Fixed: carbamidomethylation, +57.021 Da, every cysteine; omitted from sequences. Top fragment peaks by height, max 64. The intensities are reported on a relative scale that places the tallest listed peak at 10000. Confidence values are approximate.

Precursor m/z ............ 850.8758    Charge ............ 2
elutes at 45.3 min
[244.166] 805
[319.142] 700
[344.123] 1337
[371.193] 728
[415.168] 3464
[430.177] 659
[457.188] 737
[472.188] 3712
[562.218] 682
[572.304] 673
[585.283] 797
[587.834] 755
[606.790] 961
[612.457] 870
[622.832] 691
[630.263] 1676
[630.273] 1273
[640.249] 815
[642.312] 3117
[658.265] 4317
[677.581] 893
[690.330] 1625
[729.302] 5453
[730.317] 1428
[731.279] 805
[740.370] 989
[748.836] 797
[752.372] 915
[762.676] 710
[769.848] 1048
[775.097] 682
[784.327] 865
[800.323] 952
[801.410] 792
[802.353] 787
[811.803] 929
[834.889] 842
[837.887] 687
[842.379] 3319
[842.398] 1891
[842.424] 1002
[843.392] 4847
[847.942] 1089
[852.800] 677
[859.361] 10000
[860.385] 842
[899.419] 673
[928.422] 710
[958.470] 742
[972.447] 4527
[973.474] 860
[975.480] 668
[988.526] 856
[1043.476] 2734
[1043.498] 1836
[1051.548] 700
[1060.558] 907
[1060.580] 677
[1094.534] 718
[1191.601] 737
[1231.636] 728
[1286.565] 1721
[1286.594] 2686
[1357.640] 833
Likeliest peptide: DPMAGWAIGCGPEDPK [secure]
Chemical formula: C73H109N19O24S2 | Calculated monoisotopic mass: 1699.7334 Da | Mass error: +2.1 ppm | Explained intensity: 54% | Cleavages seen: 10 of 15 | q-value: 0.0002 | Protein match: glycogen phosphorylase (NEF87_001504, A0ABY6HNY2) | Residues the ladder does not order: D1-M3, P12-D14, P15-K16
Marked peaks: y2 at 244.166, y5 at 585.283, y6 at 642.312, y7 at 802.353, y8 at 859.361, y8++ at 430.177, y9 at 972.447, y10 at 1043.476, y12 at 1286.594, y13 at 1357.640, b3 at 344.123, b4 at 415.168, b5 at 472.188, b6 at 658.265, b7 at 729.302, b8 at 842.379, b9 at 899.419, y7-H2O at 784.327, b6-H2O at 640.249, a6 at 630.273

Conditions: Organism: Candidatus Lokiarchaeum ossiferum. Experimental condition: material: formaldehyde-crosslinked cell lysate; treatment: anti-Lokiactin antibody pull-down; extract: immunoprecipitation, on-bead digest. For digestion, trypsin was used. The experiment used timsTOF HT as its mass spectrometer.